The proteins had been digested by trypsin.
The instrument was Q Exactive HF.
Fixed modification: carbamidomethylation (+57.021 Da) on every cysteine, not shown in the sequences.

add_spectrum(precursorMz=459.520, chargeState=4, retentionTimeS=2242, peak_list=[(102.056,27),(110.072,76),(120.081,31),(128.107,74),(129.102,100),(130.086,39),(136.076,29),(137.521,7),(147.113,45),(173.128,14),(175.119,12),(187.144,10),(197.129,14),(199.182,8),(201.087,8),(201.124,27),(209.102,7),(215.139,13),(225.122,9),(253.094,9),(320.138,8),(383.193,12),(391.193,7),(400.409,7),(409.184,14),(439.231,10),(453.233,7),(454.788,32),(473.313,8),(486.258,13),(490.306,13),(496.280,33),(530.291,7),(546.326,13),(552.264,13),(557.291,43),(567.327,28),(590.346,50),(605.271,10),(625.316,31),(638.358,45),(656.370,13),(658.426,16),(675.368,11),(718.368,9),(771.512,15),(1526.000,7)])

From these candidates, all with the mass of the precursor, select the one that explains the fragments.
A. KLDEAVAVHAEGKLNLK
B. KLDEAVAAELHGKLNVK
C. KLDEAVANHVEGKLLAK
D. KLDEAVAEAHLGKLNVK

D
Count of matched b and y ions: 5 for A, 8 for B, 5 for C and 10 for D.

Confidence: highly likely, 90%
Ion assignments: {"immonium E": 102.056, "immonium H": 110.072, "y1-H2O": 129.102, "y1-NH3": 130.086, "y1": 147.113, "int(AEAH)": 409.184, "y8²⁺": 454.788, "y4": 473.313, "b4": 486.258, "y9²⁺": 490.306, "b5": 557.291, "y11²⁺": 590.346, "b6-H2O": 638.358, "b6": 656.370, "y6": 658.426, "y7": 771.512}